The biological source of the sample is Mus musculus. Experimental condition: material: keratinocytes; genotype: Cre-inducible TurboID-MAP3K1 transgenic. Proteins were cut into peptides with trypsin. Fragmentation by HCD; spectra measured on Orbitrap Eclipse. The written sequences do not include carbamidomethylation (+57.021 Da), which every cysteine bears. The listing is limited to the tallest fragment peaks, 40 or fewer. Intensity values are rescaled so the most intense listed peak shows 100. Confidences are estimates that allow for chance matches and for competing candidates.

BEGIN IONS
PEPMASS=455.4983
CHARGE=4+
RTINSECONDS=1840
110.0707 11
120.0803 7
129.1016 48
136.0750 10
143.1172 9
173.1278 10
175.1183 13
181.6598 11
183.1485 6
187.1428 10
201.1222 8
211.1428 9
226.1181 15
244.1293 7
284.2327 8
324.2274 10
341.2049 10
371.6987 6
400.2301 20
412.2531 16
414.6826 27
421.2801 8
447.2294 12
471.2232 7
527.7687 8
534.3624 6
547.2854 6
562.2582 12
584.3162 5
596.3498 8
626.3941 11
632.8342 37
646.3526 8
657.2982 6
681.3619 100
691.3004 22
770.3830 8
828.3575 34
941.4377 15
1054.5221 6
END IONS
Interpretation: LTDKPPLLIHEDNSAR - 99%
Formula: C79H131N23O26 | Calculated monoisotopic mass: 1817.9636 Da | Bonds covered: 10 of 15 | Protein: Protein Shroom2 (Shroom2, A2ALU4) | Location: 1051-1066 | Species: Mus musculus | Neutral mass: 1817.964 Da | Order taken from the database: L1-K4, N13-A15
Assigned peaks: y1 175.12; y4 447.23; y5 562.26; y6 691.30; y7 828.36; y7++ 414.68; y8 941.44; y8++ 471.22; y9 1054.52; y9++ 527.77; y10++ 584.32; y11++ 632.83; y12++ 681.36; a2 187.14; int. PL-CO 183.15; int. PL 211.14; int. DK 244.13; int. PLL 324.23; int. PPLL 421.28; int. PPLLI 534.36; immonium H 110.07
Looks chimeric with: YLHENLPVPQR, 3+, precursor 455.91. Ions: y3 400.23; y5 596.35; b5 657.30; b6 770.38